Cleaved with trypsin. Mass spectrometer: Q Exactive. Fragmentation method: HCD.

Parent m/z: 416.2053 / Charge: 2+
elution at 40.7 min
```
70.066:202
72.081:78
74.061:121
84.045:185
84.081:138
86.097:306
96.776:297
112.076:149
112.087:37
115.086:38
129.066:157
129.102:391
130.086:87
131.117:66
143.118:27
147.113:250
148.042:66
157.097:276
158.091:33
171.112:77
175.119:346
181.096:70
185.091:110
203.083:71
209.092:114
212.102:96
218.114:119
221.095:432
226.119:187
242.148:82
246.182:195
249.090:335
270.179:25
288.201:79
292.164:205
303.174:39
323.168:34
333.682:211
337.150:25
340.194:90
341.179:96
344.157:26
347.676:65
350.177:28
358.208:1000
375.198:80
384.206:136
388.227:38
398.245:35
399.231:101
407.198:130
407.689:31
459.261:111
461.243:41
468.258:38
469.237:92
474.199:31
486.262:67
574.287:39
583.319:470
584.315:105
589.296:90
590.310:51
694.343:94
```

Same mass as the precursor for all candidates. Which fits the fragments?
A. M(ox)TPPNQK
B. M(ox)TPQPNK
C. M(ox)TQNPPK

B fits best. Match counts for b and y ions: 5 for A, 7 for B and 4 for C.

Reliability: 0.95
Peak labels: 70.066 (P immonium), 74.061 (T immonium), 84.045 (Q-NH3 immonium), 84.081 (K-NH3 immonium), 129.102 (y1-H2O), 130.086 (y1-NH3), 147.113 (y1), 185.091 (b2-CH4SO), 212.102 (int PN), 221.095 (a2), 226.119 (int PQ), 249.090 (b2), 292.164 (y5^2), 333.682 (y6-H2O^2), 341.179 (y3-NH3), 358.208 (y3), 384.206 (parent-CH4SO^2), 407.198 (parent-H2O^2), 407.689 (parent-NH3^2), 468.258 (y4-H2O), 469.237 (y4-NH3), 474.199 (b4), 486.262 (y4), 583.319 (y5)